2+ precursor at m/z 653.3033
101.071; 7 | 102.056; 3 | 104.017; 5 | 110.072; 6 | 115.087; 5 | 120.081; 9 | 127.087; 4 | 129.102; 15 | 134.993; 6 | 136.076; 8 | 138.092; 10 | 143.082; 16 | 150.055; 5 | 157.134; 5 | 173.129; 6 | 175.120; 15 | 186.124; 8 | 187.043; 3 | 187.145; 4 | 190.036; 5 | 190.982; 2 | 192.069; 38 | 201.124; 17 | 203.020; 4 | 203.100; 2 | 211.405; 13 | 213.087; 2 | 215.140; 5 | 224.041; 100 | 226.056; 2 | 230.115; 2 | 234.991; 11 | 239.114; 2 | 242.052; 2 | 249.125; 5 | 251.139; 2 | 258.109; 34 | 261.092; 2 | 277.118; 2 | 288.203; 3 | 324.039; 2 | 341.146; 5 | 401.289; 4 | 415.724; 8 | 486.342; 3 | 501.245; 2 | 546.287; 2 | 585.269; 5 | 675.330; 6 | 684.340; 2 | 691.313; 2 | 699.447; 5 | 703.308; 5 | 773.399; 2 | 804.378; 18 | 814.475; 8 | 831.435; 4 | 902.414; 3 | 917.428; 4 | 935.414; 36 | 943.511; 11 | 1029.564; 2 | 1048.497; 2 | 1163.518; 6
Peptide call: AADIMEEELER (99%)
Bond coverage: 7 of 10; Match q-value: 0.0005; From protein: Uncharacterized HTH-type transcriptional regulator YcgE (ycgE, O31472); Neutral mass: 1304.592 Da; Residues the ladder does not order: E8-E10
Matched peaks: 175.120 [y1] | 546.287 [y4] | 675.330 [y5] | 804.378 [y6] | 935.414 [y7] | 1048.497 [y8] | 1163.518 [y9] | 143.082 [b2] | 258.109 [b3] | 115.087 [a2] | 230.115 [a3] | 102.056 [imm(E)]

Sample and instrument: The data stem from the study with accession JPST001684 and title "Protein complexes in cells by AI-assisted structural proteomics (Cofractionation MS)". Material from Bacillus subtilis subsp. subtilis str. 168 was analysed. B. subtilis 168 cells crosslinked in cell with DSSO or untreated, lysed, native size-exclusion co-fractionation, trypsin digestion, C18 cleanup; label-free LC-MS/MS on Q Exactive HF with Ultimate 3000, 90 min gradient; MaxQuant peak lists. The sample: strain: 168. Digest: trypsin.